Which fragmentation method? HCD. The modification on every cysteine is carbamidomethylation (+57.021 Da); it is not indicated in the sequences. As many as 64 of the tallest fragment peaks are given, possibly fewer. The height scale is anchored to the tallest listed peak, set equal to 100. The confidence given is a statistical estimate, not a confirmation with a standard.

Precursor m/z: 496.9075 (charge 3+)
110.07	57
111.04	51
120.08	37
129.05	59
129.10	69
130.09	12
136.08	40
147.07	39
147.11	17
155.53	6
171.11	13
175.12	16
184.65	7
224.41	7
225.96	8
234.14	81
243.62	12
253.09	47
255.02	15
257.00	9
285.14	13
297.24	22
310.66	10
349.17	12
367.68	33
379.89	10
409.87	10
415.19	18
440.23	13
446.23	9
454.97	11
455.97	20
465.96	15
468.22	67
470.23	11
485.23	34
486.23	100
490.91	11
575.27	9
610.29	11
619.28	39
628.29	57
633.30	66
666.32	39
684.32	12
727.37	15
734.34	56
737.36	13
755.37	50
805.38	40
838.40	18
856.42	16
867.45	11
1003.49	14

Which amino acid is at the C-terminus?
K = lysine.

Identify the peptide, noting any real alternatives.
EERAPTATFHDSK (confidence 99%)

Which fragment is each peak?
| m/z | ion |
|---|---|
| 147.11 | y(1) |
| 234.14 | y(2) |
| 349.17 | y(3) |
| 633.30 | y(5) |
| 734.34 | y(6) |
| 367.68 | y(6)^2+ |
| 805.38 | y(7) |
| 415.19 | b(3) |
| 486.23 | b(4) |
| 243.62 | b(4)^2+ |
| 684.32 | b(6) |
| 755.37 | b(7) |
| 856.42 | b(8) |
| 1003.49 | b(9) |
| 628.29 | b(11)^2+ |
| 129.10 | y(1)-18 |
| 130.09 | y(1)-17 |
| 468.22 | b(4)-18 |
| 666.32 | b(6)-18 |
| 737.36 | b(7)-18 |
| 838.40 | b(8)-18 |
| 619.28 | b(11)-18^2+ |
| 727.37 | a(7) |
| 490.91 | parent-18^3+ |
| 253.09 | internal-HD |
| 285.14 | internal-FH |
| 110.07 | H immonium |
| 120.08 | F immonium |